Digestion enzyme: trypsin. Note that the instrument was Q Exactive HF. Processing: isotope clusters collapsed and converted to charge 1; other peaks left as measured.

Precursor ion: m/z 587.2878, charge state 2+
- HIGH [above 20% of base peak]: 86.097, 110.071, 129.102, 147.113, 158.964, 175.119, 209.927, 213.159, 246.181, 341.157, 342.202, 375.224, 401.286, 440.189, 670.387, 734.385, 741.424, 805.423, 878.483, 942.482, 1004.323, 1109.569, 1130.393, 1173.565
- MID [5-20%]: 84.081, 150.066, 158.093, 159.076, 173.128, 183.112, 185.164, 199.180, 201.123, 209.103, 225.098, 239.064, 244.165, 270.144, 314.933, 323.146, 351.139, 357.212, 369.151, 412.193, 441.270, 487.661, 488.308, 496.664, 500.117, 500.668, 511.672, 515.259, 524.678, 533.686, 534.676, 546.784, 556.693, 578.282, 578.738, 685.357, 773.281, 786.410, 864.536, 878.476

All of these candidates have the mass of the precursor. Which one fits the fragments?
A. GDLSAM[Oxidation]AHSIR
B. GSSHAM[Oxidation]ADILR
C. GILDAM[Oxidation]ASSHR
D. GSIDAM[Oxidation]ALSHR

Answer: B, GSSHAM[Oxidation]ADILR.

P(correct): 0.99
Fragment matches:
immonium L/I: 86.097
immonium H: 110.071
y1-NH3: 158.093
y1: 175.119
a4: 341.157
DIL internal: 342.202
b4-H2O: 351.139
b4: 369.151
y3: 401.286
a5: 412.193
b5: 440.189
y9^2: 515.259
precursor-H2O^2: 578.282
y6-CH4SO: 670.387
y6: 734.385
y7-CH4SO: 741.424
b8: 773.281
y7: 805.423
y8-CH4SO: 878.483
y8: 942.482
precursor: 1173.565